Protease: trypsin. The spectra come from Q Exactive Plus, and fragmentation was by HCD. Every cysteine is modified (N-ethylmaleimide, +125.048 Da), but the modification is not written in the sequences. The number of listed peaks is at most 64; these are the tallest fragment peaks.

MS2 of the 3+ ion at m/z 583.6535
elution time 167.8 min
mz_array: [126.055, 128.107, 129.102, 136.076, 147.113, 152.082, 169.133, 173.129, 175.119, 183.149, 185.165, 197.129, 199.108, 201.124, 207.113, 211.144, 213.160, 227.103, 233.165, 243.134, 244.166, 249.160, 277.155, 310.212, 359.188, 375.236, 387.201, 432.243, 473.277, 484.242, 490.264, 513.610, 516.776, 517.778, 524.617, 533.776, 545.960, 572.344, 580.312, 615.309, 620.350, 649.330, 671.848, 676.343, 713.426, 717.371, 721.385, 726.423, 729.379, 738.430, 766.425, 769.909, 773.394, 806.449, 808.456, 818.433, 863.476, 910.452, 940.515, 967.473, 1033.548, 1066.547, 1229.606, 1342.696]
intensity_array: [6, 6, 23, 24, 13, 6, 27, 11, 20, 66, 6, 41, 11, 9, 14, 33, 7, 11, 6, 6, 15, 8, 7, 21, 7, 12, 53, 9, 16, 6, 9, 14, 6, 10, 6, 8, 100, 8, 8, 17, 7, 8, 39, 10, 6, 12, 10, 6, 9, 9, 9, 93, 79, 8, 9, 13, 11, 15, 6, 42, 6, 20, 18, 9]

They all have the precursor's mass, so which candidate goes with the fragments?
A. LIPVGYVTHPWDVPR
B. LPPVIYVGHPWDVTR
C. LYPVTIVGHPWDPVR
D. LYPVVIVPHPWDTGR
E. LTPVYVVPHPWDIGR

B.

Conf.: very strong, 99%
Labelled peaks: 175.119: y1+; 375.236: y3+; 490.264: y4+; 676.343: y5+; 773.394: y6+; 387.201: y6++; 910.452: y7+; 967.473: y8+; 484.242: y8++; 1066.547: y9+; 533.776: y9++; 1229.606: y10+; 615.309: y10++; 1342.696: y11+; 671.848: y11++; 721.385: y12++; 769.909: y13++; 513.610: y13+++; 818.433: y14++; 545.960: y14+++; 211.144: b2+; 183.149: a2+; 169.133: int(PV-CO); 173.129: int(VT-CO); 185.165: int(VI-CO); 197.129: int(PV); 201.124: int(VT); 213.160: int(VI); 249.160: int(IY-CO); 277.155: int(IY); 310.212: int(PVI); 473.277: int(PVIY); 572.344: int(PVIYV); 136.076: Imm-Y